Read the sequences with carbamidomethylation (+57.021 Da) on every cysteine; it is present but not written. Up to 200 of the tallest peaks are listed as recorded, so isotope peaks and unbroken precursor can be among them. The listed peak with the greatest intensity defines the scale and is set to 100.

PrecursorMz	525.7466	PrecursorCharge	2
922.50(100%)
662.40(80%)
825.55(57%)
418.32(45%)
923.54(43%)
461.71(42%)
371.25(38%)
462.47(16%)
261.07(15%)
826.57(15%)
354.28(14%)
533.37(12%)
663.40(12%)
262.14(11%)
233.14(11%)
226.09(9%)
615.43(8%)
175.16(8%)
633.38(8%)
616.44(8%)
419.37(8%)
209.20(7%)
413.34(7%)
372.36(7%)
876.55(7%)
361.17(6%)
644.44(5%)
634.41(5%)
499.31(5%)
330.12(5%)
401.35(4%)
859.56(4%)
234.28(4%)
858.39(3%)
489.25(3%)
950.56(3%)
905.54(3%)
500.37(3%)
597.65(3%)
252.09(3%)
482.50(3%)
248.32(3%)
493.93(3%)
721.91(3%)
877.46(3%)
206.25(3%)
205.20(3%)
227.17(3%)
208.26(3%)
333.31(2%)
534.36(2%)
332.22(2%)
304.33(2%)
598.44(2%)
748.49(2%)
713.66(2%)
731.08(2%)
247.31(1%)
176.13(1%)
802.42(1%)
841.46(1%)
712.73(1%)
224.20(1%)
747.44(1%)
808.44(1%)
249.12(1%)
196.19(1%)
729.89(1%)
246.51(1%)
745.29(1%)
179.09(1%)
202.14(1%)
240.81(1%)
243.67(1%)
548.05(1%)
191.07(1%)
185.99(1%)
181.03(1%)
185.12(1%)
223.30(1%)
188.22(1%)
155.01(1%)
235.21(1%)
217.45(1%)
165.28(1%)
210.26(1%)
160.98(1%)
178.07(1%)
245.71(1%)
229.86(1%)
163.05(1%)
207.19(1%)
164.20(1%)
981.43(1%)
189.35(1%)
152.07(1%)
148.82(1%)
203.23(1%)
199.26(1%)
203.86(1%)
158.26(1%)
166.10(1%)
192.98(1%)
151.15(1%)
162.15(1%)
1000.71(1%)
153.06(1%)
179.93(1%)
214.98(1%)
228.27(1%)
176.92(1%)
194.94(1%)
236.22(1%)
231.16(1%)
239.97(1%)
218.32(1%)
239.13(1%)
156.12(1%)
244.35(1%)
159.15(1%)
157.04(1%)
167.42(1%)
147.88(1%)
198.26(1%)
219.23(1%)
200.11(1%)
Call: KPYEDNER (near certain, 99%)
Modifications: none
Elemental formula: C44H67N13O17
Precursor error: +0.8 ppm
Share of listed intensity explained: 75%
Bond coverage: 7 of 7
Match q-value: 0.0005
Source protein: Ribonuclease 3 (rnc, P51833)
Measured neutral mass: 1049.479 Da
Interpreted peaks:
mz,ion
175.16,y1
304.33,y2
418.32,y3
533.37,y4
662.40,y5
825.55,y6
413.34,y6^2
922.50,y7
461.71,y7^2
226.09,b2
633.38,b5
876.55,b7
401.35,y3-NH3
644.44,y5-H2O
905.54,y7-NH3
208.26,b2-H2O
209.20,b2-NH3
371.25,b3-H2O
615.43,b5-H2O
858.39,b7-H2O
859.56,b7-NH3
419.37,y3 13C
534.36,y4 13C
663.40,y5 13C
826.57,y6 13C
877.46,b7 13C
923.54,y7 13C

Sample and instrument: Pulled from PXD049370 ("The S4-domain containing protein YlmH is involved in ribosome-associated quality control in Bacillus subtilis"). Sample: Bacillus subtilis subsp. subtilis str. 168. Conditions of this sample: strain: 168; material: cells; medium: LB; extract: anti-FLAG affinity pull-down, in-gel tryptic digest. Protease used: trypsin. Recorded on Q Exactive Plus. Fragment masses are of low resolution, good to about 0.5 m/z.